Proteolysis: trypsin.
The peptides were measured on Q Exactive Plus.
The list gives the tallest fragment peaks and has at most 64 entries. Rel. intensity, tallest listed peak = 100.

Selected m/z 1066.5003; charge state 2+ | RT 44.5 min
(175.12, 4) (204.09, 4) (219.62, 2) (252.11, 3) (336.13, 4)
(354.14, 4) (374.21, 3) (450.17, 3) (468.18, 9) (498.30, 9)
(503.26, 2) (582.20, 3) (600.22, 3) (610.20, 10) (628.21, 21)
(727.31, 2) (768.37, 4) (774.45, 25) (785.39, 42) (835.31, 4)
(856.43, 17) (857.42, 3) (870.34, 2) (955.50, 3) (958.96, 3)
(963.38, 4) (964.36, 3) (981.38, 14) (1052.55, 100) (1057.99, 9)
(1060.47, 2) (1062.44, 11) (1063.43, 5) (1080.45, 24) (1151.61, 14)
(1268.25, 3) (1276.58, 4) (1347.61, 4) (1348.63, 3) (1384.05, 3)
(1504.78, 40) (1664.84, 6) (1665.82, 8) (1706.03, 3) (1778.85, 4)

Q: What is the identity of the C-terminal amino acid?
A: Arginine, i.e. R.

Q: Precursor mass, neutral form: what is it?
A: In daltons, 2130.986, from (m/z − 1.00728) × 2.

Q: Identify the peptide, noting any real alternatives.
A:
1) ESHNC(+57.02)PQQVPVAPGQEAQR | 0.99

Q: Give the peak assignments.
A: y1 (175.12); y3 (374.21); y4 (503.26); y7 (785.39); y8 (856.43); y9 (955.50); y10 (1052.55); y11 (1151.61); y14 (1504.78); y16 (1778.85); b3 (354.14); b4 (468.18); b5 (628.21); b8 (981.38); b9 (1080.45); b11 (1276.58); b12 (1347.61); y7-NH3 (768.37); b3-H2O (336.13); b4-H2O (450.17); b5-H2O (610.20); b7-H2O (835.31); b8-H2O (963.38); b8-NH3 (964.36); b9-H2O (1062.44); b9-NH3 (1063.43); a5 (600.22); precursor-NH3++ (1057.99); internal HN (252.11)

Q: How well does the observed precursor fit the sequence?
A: The theoretical value, m/z 1066.5005, yields a relative error of -0.2 ppm.

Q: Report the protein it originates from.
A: Serine/threonine-protein kinase Nek8 (Nek8, Q91ZR4), residues 487 to 505.